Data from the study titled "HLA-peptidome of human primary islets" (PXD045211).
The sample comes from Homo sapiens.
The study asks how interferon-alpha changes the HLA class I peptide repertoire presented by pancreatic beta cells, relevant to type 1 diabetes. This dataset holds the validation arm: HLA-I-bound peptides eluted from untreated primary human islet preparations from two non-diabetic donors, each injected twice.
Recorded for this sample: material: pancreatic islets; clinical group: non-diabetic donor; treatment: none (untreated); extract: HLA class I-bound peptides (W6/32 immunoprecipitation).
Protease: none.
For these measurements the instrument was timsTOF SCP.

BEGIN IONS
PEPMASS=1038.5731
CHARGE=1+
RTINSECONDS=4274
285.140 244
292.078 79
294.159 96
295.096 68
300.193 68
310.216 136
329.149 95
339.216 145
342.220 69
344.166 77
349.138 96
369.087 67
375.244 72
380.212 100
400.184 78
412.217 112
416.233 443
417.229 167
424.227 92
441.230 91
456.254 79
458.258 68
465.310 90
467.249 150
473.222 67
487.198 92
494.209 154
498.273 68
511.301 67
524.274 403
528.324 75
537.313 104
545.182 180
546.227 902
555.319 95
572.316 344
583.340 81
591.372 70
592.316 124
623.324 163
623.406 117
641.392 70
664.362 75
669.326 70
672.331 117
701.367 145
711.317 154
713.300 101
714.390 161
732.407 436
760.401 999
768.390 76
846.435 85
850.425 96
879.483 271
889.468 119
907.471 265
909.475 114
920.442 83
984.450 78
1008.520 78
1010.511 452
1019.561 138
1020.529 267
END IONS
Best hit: [Gln->pyro-Glu]-QILEGVHFL
Confidence in the match: 99%
Molecular formula: C50H75N11O13
Bonds covered: 6 of 8
Measured neutral mass: 1037.566 Da
What each peak is: y3 at 416.233; y5 at 572.316; y6 at 701.367; b4 at 467.249; b5 at 524.274; b6 at 623.324; b7 at 760.401; b8 at 907.471; b8-H2O at 889.468; a3 at 310.216; a7 at 732.407; a8 at 879.483; precursor-H2O at 1020.529; GVH internal at 294.159; GVHF internal at 441.230; y3 isotope at 417.229